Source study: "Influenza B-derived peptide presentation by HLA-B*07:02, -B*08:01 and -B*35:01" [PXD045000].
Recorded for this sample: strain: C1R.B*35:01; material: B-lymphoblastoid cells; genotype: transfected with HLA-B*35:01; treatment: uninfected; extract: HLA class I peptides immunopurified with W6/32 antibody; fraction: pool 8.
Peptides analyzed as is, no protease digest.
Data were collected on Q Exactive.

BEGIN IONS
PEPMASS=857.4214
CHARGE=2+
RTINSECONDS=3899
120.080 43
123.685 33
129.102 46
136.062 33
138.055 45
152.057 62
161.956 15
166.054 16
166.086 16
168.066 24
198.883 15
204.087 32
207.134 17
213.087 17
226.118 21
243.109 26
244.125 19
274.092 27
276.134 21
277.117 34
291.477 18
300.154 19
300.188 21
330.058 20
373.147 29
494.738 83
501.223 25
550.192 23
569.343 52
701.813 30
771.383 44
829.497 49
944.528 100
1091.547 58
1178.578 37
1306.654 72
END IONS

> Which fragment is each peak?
[(166.086, "y1"), (300.154, "b3"), (569.343, "b5"), (829.497, "b7"), (944.528, "b8"), (1091.547, "b9"), (1178.578, "b10"), (1306.654, "b11"), (276.134, "y2-H2O"), (277.117, "y2-NH3"), (120.080, "F immonium")]

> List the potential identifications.
LADLRFLDM[Oxidation]SQNQF
Posterior probability: 0.99

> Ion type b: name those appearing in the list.
b3, b5, b7, b8, b9, b10 and b11.